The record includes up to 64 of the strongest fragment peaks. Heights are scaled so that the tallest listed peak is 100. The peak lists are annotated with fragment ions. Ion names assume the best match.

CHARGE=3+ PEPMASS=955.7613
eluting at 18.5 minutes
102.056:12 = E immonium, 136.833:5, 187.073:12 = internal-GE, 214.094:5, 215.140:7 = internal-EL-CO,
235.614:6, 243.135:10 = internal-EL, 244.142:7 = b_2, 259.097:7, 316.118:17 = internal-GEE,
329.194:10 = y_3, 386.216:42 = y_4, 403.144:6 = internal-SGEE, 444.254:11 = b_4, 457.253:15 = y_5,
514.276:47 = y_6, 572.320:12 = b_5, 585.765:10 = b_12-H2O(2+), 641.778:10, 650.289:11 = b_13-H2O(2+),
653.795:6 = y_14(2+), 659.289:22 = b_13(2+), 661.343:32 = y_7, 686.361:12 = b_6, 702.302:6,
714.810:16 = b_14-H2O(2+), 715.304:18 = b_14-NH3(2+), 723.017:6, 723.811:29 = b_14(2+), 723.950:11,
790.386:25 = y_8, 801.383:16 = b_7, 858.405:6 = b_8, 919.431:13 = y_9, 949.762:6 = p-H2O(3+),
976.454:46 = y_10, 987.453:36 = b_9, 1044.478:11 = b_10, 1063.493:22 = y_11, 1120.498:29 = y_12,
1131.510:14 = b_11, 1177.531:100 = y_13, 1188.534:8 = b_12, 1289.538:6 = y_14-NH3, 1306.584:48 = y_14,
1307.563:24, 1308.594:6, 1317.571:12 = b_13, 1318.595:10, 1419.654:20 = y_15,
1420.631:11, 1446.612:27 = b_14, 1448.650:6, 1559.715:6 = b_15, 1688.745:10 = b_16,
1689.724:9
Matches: {"SRLSQNDGEGSGEELEGGSGEEFGAGPGR": 0.99}
Formula: C114H177N37O50
Theoretical neutral mass: 2864.2445 Da
Precursor mass error: +6.1 ppm
Matched intensity: 87%
Cleavages seen: 24 of 28
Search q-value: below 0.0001
Protein match: Imidazoleglycerol-phosphate dehydratase (hisB, A0A8S0W4G6)
Position in protein: 76-104
Observed mass: 2864.262 Da
Residues the ladder does not order: S1-R2, L3-S4, P27-R29

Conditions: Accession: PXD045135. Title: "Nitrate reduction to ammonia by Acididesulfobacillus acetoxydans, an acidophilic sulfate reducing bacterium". Species sampled: Acididesulfobacillus acetoxydans. Experimental condition: strain: DSM 29876; material: cells; medium: anoxic basal medium with glycerol and yeast extract; time: mid-exponential phase; treatment: sulfate as electron acceptor (20 mM sulfate). Proteolysis was carried out with trypsin. Spectra were acquired by HCD fragmentation; the instrument was Orbitrap Exploris 480.